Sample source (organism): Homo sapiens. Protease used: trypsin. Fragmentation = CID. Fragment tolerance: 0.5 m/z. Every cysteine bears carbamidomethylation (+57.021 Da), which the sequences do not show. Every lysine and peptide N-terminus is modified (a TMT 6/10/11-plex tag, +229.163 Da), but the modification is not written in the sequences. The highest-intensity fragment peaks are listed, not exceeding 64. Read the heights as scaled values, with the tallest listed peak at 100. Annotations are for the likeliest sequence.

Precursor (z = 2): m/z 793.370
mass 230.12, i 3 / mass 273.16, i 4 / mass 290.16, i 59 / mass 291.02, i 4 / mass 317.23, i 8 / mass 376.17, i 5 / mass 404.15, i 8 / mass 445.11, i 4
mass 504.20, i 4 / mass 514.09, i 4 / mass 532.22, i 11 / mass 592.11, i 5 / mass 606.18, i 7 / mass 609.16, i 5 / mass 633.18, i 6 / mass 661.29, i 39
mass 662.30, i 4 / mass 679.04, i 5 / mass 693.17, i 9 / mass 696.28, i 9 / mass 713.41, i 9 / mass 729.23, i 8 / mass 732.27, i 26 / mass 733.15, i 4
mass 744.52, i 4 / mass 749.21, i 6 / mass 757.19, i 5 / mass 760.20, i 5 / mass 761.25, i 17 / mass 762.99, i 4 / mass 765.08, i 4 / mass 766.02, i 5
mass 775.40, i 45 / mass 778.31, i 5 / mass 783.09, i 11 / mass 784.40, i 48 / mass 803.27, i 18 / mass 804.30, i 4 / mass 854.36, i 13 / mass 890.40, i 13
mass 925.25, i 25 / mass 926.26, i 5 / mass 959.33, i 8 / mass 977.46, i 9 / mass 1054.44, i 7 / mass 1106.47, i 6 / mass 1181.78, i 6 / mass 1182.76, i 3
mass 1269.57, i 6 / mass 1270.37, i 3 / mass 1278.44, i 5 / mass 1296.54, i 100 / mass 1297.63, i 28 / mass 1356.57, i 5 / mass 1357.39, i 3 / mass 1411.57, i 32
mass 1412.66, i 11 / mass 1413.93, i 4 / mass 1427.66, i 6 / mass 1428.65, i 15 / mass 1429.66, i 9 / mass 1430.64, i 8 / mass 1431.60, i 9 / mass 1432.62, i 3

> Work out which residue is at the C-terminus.
R = arginine.

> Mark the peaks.
* 290.16 = y2 +DR
* 609.16 = y5 +FGD
* 696.28 = y6 +S
* 783.09 = y7 +S
* 854.36 = y8 +A
* 925.25 = y9 +A
* 1054.44 = y10 +E
* 1269.57 = y12 +SQ
* 317.23 = b1 +S
* 404.15 = b2 +S
* 532.22 = b3 +Q
* 661.29 = b4 +E
* 732.27 = b5 +A
* 803.27 = b6 +A
* 890.40 = b7 +S
* 977.46 = b8 +S
* 1296.54 = b11 +FGD
* 1411.57 = b12 +D
* 273.16 = y2-NH3
* 445.11 = y4-NH3
* 514.09 = b3-H2O
* 959.33 = b8-H2O
* 1106.47 = b9-H2O
* 1278.44 = b11-H2O
* 376.17 = a2
* 504.20 = a3
* 775.40 = a6
* 784.40 = prec-H2O²⁺
* 662.30 = b4 M+1
* 733.15 = b5 M+1
* 804.30 = b6 M+1
* 926.26 = y9 M+1
* 1297.63 = b11 M+1
* 1412.66 = b12 M+1

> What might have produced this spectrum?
{"SSQEAASSFGDDR": "99%"}

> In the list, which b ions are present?
b1, b2, b3, b4, b5, b6, b7, b8, b11 and b12.

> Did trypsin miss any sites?
No site was missed.

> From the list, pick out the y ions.
y2, y5, y6, y7, y8, y9, y10 and y12.

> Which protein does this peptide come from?
Propionyl-CoA carboxylase alpha chain, mitochondrial (PCCA, P05165), residues 245 to 257.